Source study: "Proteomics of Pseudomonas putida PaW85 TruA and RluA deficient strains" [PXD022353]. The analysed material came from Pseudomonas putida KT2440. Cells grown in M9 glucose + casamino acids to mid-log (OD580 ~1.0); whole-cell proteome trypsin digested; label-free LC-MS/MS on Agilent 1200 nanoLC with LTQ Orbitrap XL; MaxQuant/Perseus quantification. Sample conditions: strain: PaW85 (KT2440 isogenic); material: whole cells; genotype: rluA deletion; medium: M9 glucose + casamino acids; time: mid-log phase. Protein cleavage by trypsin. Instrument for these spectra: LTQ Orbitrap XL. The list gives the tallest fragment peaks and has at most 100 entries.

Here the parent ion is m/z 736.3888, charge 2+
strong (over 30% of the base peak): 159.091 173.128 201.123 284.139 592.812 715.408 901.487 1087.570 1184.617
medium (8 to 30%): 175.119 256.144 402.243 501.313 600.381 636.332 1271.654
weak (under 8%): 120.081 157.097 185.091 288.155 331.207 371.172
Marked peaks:
y1 +R	175.119
y3 +GV	331.207
y4 +A	402.243
y5 +V	501.313
y6 +V	600.381
y7 +D	715.408
y8 +W	901.487
y9 +W	1087.570
y10 +P	1184.617
y10++	592.812
y11 +S	1271.654
y11++	636.332
b2 +SI	201.123
b3 +S	288.155
a2	173.128
internal-GV	157.097
internal-SP	185.091
internal-PW-CO	256.144
internal-PW	284.139
internal-SPW	371.172
immonium W	159.091
First choice: SISPWWDVVAGVR (almost certain)
Modified residues: none | Elemental formula: C69H102N18O18 | Precursor error: +0.7 ppm | Share of listed intensity explained: 99% | Bond coverage: 10 of 12 | Protein match: Copper resistance protein B (copB-II, Q88C04) | Location: 213-225 | Taxon: Pseudomonas putida | Observed mass: 1470.763 Da